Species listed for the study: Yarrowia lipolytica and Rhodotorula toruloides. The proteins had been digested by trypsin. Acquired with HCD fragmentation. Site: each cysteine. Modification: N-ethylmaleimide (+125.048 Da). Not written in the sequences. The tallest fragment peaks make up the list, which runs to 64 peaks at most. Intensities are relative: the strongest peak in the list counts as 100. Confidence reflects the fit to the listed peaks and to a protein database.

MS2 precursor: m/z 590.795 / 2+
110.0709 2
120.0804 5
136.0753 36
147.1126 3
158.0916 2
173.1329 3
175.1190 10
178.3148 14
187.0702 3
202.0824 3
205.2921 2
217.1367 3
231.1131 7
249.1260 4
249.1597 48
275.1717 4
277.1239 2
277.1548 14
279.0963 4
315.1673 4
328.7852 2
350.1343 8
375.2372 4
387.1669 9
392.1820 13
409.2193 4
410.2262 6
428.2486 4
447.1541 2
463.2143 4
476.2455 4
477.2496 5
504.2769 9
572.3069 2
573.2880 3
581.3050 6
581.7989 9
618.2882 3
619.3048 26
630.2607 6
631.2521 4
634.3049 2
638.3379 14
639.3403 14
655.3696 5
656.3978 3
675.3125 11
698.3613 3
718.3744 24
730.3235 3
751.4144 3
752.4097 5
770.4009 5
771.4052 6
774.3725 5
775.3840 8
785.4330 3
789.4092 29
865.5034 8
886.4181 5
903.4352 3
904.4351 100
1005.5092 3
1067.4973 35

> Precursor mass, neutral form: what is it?
With 1.00728 as the proton mass, (m/z − 1.00728) × 2 = 1179.575 Da.

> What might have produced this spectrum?
1. IYDAVDESIR, probability 99%

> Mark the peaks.
imm Y at 136.0753 | y1-NH3 at 158.0916 | y1 at 175.1190 | int. DA at 187.0702 | a2 at 249.1597 | b2 at 277.1548 | int. YD at 279.0963 | int. YDA at 350.1343 | y3 at 375.2372 | b3 at 392.1820 | b4 at 463.2143 | y4 at 504.2769 | y5 at 619.3048 | y6 at 718.3744 | y7-H2O at 771.4052 | y7 at 789.4092 | y8-H2O at 886.4181 | y8 at 904.4351 | y9 at 1067.4973